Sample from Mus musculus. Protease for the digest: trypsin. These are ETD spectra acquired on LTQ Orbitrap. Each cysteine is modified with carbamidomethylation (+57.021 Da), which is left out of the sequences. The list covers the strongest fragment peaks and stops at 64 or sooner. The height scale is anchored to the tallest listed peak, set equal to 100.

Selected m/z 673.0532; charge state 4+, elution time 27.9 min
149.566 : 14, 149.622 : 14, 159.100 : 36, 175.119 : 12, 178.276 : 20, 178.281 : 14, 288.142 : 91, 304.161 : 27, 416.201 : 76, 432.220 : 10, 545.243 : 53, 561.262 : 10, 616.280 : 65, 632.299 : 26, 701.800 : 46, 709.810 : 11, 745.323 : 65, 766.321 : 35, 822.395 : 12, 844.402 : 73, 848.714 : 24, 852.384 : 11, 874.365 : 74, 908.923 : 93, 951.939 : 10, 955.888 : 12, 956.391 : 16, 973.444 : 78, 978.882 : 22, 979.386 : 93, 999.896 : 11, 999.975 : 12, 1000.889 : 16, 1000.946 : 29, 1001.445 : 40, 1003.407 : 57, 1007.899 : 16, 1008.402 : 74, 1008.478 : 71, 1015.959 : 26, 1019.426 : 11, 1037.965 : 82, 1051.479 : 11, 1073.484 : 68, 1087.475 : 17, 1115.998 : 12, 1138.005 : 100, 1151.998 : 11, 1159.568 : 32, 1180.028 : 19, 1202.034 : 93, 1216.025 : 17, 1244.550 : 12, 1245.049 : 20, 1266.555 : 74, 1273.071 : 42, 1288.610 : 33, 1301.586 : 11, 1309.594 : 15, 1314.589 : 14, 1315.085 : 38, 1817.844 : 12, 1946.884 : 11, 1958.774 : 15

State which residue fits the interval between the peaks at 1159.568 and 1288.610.
The spacing of 129.042 matches glutamate (E), whose residue mass is 129.043.

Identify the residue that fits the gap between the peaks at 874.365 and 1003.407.
That is a gap of 129.042, so it matches glutamate (E) (residue mass 129.043).

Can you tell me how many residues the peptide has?
21 residues long.

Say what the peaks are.
* 159.100 = z(1)
* 175.119 = y(1)
* 288.142 = z(2)
* 304.161 = y(2)
* 416.201 = z(3)
* 432.220 = y(3)
* 545.243 = z(4)
* 561.262 = y(4)
* 616.280 = z(5)
* 632.299 = y(5)
* 701.800 = z(11)^2
* 745.323 = z(6)
* 766.321 = z(12)^2
* 844.402 = c(13)^2
* 848.714 = z(20)^3
* 874.365 = z(7)
* 908.923 = c(14)^2
* 973.444 = c(15)^2
* 1003.407 = z(8)
* 1019.426 = y(8)
* 1037.965 = c(16)^2
* 1073.484 = c(17)^2
* 1087.475 = z(17)^2
* 1138.005 = c(18)^2
* 1151.998 = z(18)^2
* 1159.568 = c(9)
* 1202.034 = c(19)^2
* 1216.025 = z(19)^2
* 1266.555 = c(20)^2
* 1288.610 = c(10)

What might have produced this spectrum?
ELQETQQERENEREEEAEQER
Certainty: confident